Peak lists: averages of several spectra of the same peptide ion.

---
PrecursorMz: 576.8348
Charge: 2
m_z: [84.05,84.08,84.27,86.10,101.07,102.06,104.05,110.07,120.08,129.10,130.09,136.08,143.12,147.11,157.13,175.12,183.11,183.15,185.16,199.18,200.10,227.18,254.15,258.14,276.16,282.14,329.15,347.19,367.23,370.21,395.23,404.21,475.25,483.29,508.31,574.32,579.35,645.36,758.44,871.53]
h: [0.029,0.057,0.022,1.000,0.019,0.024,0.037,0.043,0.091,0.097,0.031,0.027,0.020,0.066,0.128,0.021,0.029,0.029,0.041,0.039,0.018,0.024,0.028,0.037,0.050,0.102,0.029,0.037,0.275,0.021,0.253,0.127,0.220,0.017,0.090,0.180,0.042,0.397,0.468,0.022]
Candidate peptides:
#1 Q(pyro)VAILAVAGAEK: 99%
Bonds covered: 9 of 11
Residues whose order the peaks leave open: Q1-A3
Annotation:
84.05 a1
84.08 Imm-K-17
86.10 Imm-L/I
102.06 Imm-E
129.10 y1-18
130.09 y1-17
147.11 y1
183.11 a2
199.18 internal IL-28
200.10 internal AGA
227.18 internal IL
254.15 a3
258.14 y2-18
276.16 y2
282.14 b3
329.15 internal AGAE
347.19 y3
367.23 a4
395.23 b4
404.21 y4
475.25 y5
508.31 b5
574.32 y6
579.35 b6
645.36 y7
758.44 y8
871.53 y9

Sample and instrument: Biological source: Escherichia coli. Fragmentation method: HCD.